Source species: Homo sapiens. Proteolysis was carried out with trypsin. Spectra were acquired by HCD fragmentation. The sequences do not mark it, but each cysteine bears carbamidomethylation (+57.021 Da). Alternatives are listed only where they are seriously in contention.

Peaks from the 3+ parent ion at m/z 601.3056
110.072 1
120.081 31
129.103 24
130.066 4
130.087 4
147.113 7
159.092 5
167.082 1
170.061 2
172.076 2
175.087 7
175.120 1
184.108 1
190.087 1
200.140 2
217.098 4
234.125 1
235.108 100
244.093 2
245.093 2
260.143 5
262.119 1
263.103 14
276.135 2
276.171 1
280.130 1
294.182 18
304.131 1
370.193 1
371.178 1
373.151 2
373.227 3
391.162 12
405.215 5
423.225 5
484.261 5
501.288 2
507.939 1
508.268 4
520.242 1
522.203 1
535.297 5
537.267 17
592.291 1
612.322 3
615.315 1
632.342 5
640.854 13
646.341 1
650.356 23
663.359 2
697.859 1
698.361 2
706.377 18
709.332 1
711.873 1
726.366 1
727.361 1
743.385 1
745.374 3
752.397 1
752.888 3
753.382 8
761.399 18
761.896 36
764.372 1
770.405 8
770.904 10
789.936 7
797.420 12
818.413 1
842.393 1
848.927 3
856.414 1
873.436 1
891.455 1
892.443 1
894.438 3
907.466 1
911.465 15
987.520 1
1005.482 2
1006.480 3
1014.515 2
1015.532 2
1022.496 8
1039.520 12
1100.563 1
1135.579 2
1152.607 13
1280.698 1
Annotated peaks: 147.113 = y1 +K | 294.182 = y2 +F | 423.225 = y3 +E | 537.267 = y4 +N | 650.356 = y5 +L | 797.420 = y6 +F | 911.465 = y7 +N | 1039.520 = y8 +Q | 1152.607 = y9 +I | 1280.698 = y10 +K | 640.854 = y10 2+ | 706.377 = y11 2+ +M | 770.405 = y12 2+ +Q | 263.103 = b2 +DF | 391.162 = b3 +Q | 522.203 = b4 +M | 1005.482 = b8 | 129.103 = y1-H2O | 130.087 = y1-NH3 | 276.171 = y2-H2O | 405.215 = y3-H2O | 520.242 = y4-NH3 | 632.342 = y5-H2O | 894.438 = y7-NH3 | 1022.496 = y8-NH3 | 1135.579 = y9-NH3 | 697.859 = y11-NH3 2+ | 761.399 = y12-H2O 2+ | 761.896 = y12-NH3 2+ | 245.093 = b2-H2O | 373.151 = b3-H2O | 745.374 = b6-H2O | 873.436 = b7-H2O | 235.108 = a2 | 234.125 = NF-CO internal | 244.093 = NE internal | 260.143 = MK internal | 262.119 = NF internal | 276.135 = FQ internal | 373.227 = MKI internal | 501.288 = QMKI internal | 120.081 = immonium F | 698.361 = y11-NH3 2+ M+1 | 770.904 = y12 2+ M+1
Match: DFQMKIQNFLNEFK [0.99]
Mods: none
Elemental formula: C83H124N20O23S
Monoisotopic mass: 1800.8869 Da
Protein match: Uncharacterized protein CXorf38 (CXorf38, Q8TB03)
Position in protein: 180-193
Species: Homo sapiens
Order taken from the database: D1-F2